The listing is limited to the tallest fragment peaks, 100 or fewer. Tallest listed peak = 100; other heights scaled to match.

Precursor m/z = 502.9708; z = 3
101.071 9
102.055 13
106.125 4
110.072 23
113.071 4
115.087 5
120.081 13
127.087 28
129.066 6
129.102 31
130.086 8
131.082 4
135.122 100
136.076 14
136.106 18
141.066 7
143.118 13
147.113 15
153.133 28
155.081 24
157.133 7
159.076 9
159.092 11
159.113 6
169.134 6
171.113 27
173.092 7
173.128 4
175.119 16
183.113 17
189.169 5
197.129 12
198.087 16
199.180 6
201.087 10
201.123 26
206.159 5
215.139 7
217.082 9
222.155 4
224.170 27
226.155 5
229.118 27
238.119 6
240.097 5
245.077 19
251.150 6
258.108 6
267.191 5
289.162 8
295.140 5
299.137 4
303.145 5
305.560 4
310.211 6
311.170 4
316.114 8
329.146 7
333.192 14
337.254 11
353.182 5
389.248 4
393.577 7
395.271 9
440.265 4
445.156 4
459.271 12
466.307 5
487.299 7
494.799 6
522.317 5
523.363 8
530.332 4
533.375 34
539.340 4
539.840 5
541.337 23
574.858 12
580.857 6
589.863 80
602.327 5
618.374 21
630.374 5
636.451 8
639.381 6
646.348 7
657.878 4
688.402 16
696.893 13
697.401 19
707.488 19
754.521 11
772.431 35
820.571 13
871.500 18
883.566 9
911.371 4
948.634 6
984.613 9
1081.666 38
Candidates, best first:
* IGTGPPTESK[Label:13C(6)]PVIAK[Label:13C(6)], probability 99%
Mods: a heavy SILAC label on K10 and a heavy SILAC label on K15
Explained intensity: 43%
Cleavages seen: 12 of 14
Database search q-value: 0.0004
Protein match: Titin (Ttn, A2ASS6)
Organism: Mus musculus
Measured neutral mass: 1505.891 Da
Stretches of unproven order: S9-K10, P11-V12
Fragment ions: {"102.055": "immonium E", "135.122": "y1-H2O", "136.106": "y1-NH3", "143.118": "a2", "153.133": "y1", "169.134": "y3(2+)", "171.113": "b2", "206.159": "y2-H2O", "224.170": "y2", "267.191": "y5(2+)", "310.211": "int PVI", "311.170": "b4-H2O", "337.254": "y3", "353.182": "int TGPP", "533.375": "y5", "541.337": "y10(2+)", "580.857": "y11-H2O(2+)", "589.863": "y11(2+)", "618.374": "y12(2+)", "646.348": "int PPTESK[Label:13C(6)]", "688.402": "y14-H2O(2+)", "697.401": "y14(2+)", "754.521": "y7", "883.566": "y8", "984.613": "y9", "1081.666": "y10"}

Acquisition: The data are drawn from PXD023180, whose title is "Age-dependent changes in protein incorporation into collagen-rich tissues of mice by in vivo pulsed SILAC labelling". The sample was obtained from Mus musculus. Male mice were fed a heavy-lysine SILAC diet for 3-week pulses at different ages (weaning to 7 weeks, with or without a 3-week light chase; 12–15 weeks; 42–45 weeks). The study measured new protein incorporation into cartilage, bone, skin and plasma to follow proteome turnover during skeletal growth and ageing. Conditions of this sample: treatment: pulsed SILAC heavy lysine diet. The digest was prepared with trypsin. Fragmentation method: HCD.